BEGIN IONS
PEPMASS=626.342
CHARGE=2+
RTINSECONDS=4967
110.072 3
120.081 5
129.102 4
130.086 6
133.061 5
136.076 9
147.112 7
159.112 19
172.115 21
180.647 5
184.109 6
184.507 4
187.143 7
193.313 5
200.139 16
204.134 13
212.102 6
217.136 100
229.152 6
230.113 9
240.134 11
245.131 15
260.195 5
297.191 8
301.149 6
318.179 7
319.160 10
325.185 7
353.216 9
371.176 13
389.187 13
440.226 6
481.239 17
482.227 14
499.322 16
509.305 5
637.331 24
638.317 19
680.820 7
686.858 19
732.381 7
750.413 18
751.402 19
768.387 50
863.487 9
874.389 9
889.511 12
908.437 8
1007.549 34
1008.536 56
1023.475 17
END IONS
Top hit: MIGSIIGVYNGK - 99%
Modifications: none; Molecular formula: C56H94N14O16S; Theoretical neutral mass: 1250.6693 Da; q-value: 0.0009; Precursor neutral mass: 1250.669 Da; Residues whose order the peaks leave open: M1-I2, G3-S4, G7-V8
Assignments: {"147.11": "y1", "204.13": "y2", "318.18": "y3", "481.24": "y4", "637.33": "y6", "750.41": "y7", "863.49": "y8", "1007.55": "y10", "245.13": "b2", "389.19": "b4", "129.10": "y1-H2O", "130.09": "y1-NH3", "301.15": "y3-NH3", "371.18": "b4-H2O", "217.14": "a2", "136.08": "Y immonium"}

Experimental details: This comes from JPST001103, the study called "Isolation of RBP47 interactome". This sample is of Arabidopsis thaliana origin. Conditions of this sample: material: leaf; extract: anti-GFP immunoprecipitate, on-bead tryptic digest. The proteins were cleaved with trypsin. Instrument of acquisition: LTQ Orbitrap.